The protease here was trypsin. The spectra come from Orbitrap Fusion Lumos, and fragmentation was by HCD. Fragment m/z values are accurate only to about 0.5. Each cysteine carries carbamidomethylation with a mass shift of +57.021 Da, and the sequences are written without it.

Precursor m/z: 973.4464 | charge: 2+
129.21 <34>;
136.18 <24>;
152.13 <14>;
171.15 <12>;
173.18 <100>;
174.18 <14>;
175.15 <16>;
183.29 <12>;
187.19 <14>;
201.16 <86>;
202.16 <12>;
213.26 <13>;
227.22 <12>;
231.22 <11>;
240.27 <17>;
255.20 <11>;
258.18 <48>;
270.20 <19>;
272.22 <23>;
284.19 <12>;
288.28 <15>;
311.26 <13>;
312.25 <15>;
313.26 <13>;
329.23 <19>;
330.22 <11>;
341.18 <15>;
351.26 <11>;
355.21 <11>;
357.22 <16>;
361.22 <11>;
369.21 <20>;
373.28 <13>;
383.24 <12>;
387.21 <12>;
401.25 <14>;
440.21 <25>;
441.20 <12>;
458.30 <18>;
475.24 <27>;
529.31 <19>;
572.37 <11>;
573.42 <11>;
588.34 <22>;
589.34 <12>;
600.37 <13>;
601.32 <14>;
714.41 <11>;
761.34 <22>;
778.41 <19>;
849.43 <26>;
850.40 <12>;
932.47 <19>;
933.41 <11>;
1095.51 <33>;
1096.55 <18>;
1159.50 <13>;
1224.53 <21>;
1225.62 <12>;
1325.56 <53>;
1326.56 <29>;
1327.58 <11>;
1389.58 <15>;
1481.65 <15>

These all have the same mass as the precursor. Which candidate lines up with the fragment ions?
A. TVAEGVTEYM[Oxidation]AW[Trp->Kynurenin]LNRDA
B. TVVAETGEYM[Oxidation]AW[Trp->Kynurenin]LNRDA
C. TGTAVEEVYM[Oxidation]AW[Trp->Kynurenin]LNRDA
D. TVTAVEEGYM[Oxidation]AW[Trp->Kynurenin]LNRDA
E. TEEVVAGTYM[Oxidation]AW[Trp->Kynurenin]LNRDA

A

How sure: fairly high, 90%
Peak identities: 361.22 y3 +RDA, 475.24 y4 +N, 588.34 y5 +L, 778.41 y6 +W[Trp->Kynurenin], 849.43 y7 +A, 1159.50 y9 +YM[Oxidation], 1389.58 y11 +TE, 201.16 b2 +TV, 272.22 b3 +A, 401.25 b4 +E, 458.30 b5 +G, 761.34 y6-NH3, 383.24 b4-H2O, 440.21 b5-H2O, 932.47 b9-H2O, 173.18 a2, 373.28 a4, 529.31 a6, 136.18 imm. Y, 850.40 y7 M+1, 933.41 b9-H2O M+1